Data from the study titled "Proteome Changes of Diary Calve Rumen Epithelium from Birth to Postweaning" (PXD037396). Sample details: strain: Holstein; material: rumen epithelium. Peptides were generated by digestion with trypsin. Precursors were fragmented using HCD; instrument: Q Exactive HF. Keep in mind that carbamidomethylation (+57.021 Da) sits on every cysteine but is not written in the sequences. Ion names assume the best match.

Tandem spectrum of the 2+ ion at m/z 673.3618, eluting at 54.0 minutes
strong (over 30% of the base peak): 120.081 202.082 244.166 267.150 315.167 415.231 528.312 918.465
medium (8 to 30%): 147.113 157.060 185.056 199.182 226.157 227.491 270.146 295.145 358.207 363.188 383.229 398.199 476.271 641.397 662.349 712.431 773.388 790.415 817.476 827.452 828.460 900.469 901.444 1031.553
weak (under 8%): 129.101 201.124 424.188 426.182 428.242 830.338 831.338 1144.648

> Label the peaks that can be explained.
y1 +K 147.113, y3 +SE 363.188, y4 +L 476.271, y5 +W 662.349, y6 +Q 790.415, y7 +Q 918.465, y8 +I 1031.553, y9 +L 1144.648, b2 +SN 202.082, b3 +L 315.167, y1-H2O 129.101, y6-NH3 773.388, y7-H2O 900.469, y7-NH3 901.444, b2-NH3 185.056, internal LS 201.124

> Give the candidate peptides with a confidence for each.
- SNLIQQWLSEK (confidence 99%)

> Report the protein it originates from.
CD109 antigen (CD109, A0A3Q1M6A2), residues 173 to 183.

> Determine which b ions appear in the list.
b2 and b3.

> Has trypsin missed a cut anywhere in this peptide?
No missed cleavages.

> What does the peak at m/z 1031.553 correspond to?
The annotation at m/z 1031.553 is y8, which stands for the last 8 residues (IQQWLSEK), charge 1+.